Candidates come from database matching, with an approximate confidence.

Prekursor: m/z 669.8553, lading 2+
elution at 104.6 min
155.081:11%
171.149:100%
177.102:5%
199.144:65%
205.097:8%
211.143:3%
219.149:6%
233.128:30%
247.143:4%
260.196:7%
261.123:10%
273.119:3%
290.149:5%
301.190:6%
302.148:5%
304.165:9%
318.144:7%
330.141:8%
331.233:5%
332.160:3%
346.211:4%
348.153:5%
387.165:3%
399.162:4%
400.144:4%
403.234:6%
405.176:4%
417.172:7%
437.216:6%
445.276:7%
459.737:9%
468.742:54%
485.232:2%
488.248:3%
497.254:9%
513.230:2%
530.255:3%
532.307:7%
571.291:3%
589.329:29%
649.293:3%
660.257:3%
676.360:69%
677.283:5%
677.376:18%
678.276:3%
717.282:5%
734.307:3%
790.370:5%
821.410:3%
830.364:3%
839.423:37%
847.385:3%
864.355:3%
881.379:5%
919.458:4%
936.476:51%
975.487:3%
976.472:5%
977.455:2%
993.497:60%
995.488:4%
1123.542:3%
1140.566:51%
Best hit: VVFGPYSGSNAIK
Posterior probability: 0.99
PTMs: none
Elemental formula: C62H95N15O18
Calculated monoisotopic mass: 1337.6980 Da
Intensity explained: 86%
Bonds covered: 10 of 12
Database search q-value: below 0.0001
Protein match: Co-chaperonin GroES (groES, P30720)
Location: 65-77
Organism: Pseudomonas aeruginosa
Neutral mass: 1337.696 Da
Labelled peaks: 260.196 is y2 | 331.233 is y3 | 445.276 is y4 | 532.307 is y5 | 589.329 is y6 | 676.360 is y7 | 839.423 is y8 | 936.476 is y9 | 468.742 is y9²⁺ | 993.497 is y10 | 497.254 is y10²⁺ | 1140.566 is y11 | 199.144 is b2 | 346.211 is b3 | 403.234 is b4 | 821.410 is y8-H2O | 919.458 is y9-NH3 | 459.737 is y9-H2O²⁺ | 975.487 is y10-H2O | 976.472 is y10-NH3 | 488.248 is y10-H2O²⁺ | 1123.542 is y11-NH3 | 171.149 is a2 | 155.081 is internal GP | 177.102 is internal FG-CO | 205.097 is internal FG | 219.149 is internal VF-CO | 233.128 is internal PY-CO | 247.143 is internal VF | 261.123 is internal PY | 273.119 is internal SNA | 302.148 is internal FGP | 304.165 is internal VFG | 318.144 is internal GPY | 330.141 is internal GSNA | 348.153 is internal PYS | 405.176 is internal GPYS

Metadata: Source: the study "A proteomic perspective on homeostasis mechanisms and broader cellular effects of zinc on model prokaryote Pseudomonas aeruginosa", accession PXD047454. The specimen is from Pseudomonas aeruginosa PAO1. The sample: material: cells; medium: M9 minimal medium; time: 16 h (mid-log phase). Proteins were cut into peptides with trypsin. Spectrometer: Q Exactive.